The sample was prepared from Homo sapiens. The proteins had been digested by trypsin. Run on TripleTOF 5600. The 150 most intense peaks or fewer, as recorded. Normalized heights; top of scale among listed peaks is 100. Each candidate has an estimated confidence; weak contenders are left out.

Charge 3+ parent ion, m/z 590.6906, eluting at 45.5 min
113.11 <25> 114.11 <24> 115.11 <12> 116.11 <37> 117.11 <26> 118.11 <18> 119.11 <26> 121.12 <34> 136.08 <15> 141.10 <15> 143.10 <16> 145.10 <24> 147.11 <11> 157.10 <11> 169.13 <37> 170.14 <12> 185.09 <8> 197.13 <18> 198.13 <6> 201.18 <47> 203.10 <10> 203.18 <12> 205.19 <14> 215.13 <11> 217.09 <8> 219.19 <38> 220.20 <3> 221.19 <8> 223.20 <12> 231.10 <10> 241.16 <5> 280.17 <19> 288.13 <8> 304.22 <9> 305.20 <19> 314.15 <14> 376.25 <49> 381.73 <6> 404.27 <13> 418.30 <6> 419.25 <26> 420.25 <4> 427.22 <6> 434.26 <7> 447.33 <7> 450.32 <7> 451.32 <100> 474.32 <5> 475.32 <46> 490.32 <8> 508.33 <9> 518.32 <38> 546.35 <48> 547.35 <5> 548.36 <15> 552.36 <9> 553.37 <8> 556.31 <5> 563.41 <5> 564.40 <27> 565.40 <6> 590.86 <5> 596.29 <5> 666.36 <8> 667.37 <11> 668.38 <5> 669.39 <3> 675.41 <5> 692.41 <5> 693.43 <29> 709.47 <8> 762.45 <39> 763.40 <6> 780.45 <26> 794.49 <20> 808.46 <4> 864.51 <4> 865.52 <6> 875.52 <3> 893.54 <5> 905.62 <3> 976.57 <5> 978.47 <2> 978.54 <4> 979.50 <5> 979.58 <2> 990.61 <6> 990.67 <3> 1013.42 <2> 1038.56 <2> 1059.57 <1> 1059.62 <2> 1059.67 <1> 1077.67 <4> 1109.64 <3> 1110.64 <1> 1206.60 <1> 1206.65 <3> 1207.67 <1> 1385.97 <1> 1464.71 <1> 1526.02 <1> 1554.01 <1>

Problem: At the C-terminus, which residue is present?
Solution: K, lysine.

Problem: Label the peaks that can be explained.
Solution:
451.32,y1
564.40,y2
794.49,y4
990.61,y6
376.25,b1
475.32,b2
546.35,b3
693.43,b4
780.45,b5
976.57,b7
1206.65,b9
675.41,b4-H2O
762.45,b5-H2O
1059.62,b8-H2O
427.22,internal PVTE
113.11,reporter
114.11,reporter
115.11,reporter
116.11,reporter
117.11,reporter
118.11,reporter
119.11,reporter
121.12,reporter
547.35,b3 M+1
1207.67,b9 M+1

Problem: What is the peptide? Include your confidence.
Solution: (itraq8)-AVAFSPVTELK(itraq8) (prob. 0.99)

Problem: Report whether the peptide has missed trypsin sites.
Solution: Count: 0.